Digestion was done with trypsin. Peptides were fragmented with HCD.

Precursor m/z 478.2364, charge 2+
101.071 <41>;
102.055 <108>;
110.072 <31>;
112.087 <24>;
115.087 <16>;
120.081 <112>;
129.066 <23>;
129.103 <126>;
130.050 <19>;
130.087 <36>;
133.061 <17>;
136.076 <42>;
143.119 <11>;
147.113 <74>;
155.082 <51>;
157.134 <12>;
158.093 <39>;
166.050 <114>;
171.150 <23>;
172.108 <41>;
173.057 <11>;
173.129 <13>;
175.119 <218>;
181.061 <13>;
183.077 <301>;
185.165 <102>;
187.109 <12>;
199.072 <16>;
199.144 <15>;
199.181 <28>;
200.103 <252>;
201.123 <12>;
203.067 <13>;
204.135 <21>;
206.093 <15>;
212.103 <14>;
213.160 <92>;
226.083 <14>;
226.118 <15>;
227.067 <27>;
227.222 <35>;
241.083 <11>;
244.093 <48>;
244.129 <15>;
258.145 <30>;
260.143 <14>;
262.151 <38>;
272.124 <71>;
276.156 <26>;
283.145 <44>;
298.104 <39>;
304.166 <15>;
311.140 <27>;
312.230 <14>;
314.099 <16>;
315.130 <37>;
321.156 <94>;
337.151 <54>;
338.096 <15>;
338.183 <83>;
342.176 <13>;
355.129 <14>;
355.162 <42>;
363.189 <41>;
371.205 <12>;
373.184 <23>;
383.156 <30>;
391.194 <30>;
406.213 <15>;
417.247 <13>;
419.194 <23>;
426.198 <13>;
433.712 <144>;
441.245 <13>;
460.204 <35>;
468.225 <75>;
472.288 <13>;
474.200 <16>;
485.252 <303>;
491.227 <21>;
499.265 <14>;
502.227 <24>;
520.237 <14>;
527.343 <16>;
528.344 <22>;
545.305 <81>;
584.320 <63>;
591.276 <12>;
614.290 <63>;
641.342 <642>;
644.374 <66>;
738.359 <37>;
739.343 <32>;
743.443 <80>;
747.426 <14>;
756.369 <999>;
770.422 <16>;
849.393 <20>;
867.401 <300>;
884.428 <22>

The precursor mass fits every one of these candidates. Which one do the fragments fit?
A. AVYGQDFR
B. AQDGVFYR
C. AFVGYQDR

Choice B (AQDGVFYR). Matching the b and y ions to the spectrum gives 4 for A, 9 for B and 2 for C.

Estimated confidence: near certain, 99%
Fragment matches: imm. Q = 101.071; imm. R-NH3 = 112.087; imm. F = 120.081; imm. Y = 136.076; y1-NH3 = 158.093; a2 = 172.108; internal-DG = 173.057; y1 = 175.119; b2-NH3 = 183.077; b2 = 200.103; internal-QD = 244.093; internal-DGV = 272.124; internal-FY-CO = 283.145; b3-NH3 = 298.104; internal-GVF = 304.166; internal-FY = 311.140; b3 = 315.130; y2-NH3 = 321.156; y2 = 338.183; b4-NH3 = 355.129; internal-DGVF = 419.194; y7-H2O++ = 433.712; y3-NH3 = 468.225; y3 = 485.252; y4 = 584.320; y5 = 641.342; y6-H2O = 738.359; y6-NH3 = 739.343; y6 = 756.369; y7-NH3 = 867.401; y7 = 884.428
Probably mixed in: LVVVGAGGVGK (2+, m/z 478.30): y1 = 147.113; y2 = 204.135; b2 = 213.160; b3 = 312.230; y5 = 417.247; y7 = 545.305; y8 = 644.374; y9 = 743.443